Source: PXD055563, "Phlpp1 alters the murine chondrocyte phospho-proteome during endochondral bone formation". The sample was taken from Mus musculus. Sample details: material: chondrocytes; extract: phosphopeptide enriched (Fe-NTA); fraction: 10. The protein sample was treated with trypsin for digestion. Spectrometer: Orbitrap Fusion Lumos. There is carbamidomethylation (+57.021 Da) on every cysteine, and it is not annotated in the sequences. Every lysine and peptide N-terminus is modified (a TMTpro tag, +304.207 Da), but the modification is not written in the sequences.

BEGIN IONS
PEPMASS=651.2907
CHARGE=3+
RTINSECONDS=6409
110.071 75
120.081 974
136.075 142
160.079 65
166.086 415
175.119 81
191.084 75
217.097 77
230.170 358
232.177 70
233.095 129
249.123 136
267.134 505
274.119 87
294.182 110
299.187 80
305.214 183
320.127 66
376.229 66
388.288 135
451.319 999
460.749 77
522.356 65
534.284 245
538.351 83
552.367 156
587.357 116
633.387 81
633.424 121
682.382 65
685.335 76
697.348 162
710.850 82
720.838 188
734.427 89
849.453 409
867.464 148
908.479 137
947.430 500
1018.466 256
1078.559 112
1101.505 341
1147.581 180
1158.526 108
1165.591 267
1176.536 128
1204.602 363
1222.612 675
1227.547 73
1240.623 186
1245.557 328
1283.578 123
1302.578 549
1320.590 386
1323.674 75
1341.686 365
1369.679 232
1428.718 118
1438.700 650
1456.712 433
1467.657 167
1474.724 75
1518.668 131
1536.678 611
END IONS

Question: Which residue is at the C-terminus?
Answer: Residue: phenylalanine (F).

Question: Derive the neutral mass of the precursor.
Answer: 1950.850 Da, found by subtracting 1.00728 from the m/z and multiplying the difference by 3.

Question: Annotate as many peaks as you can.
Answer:
ion	m/z
y(1)	166.086
y(2)	267.134
b(3)	685.335
b(5)	947.430
b(6)	1018.466
b(8)	1176.536
b(10)	1320.590
b(11)	1467.657
y(2)-H2O	249.123
b(3)-H3PO4	587.357
b(3)-H3PO4²⁺	294.182
b(4)-H3PO4	734.427
b(5)-H3PO4	849.453
b(6)-H3PO4²⁺	460.749
b(7)-H2O	1101.505
b(8)-H3PO4	1078.559
b(8)-H2O	1158.526
b(9)-H3PO4	1165.591
b(9)-H2O	1245.557
b(10)-H3PO4	1222.612
b(10)-H2O	1302.578
b(11)-H3PO4	1369.679
b(12)-H3PO4	1456.712
b(12)-H2O	1536.678
internal-MT	233.095
internal-SMT	320.127
imm F	120.081
cleaved tag	305.214

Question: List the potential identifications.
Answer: RGS[Phospho]FDATGSGFSMTF 0.99

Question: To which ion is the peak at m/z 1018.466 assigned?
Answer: What appears at m/z 1018.466 is b(6), namely the first 6 residues (RGSFDA), charge 1+.

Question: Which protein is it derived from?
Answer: Plectin (Plec, Q9QXS1), residues 4647 to 4661.

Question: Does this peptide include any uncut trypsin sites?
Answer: 1 found, after R1.